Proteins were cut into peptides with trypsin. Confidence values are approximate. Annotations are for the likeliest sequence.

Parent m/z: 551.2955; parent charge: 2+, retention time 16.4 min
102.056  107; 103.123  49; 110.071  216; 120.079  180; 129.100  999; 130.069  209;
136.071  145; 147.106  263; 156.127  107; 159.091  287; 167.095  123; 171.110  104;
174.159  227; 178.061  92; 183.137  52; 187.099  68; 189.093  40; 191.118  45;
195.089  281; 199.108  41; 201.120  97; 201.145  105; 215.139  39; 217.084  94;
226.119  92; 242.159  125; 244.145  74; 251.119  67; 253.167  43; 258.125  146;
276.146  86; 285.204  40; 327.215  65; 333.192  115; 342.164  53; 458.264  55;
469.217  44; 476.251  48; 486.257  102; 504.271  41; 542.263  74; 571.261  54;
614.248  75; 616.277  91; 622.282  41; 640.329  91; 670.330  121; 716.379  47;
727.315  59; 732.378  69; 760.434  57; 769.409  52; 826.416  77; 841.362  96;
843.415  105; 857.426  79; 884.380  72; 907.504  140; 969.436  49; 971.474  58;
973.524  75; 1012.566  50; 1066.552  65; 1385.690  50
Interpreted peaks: y2+ +WK = 333.19; y6+ = 760.43; y7+ +F = 907.50; b2+ +GH = 195.09; b5+ +FTQ = 571.26; b6+ +V = 670.33; a2+ = 167.10; FTQV internal = 476.25; immonium H = 110.07; immonium F = 120.08; immonium W = 159.09
Putative peptide: GHFTQVVWK
Estimated confidence: likely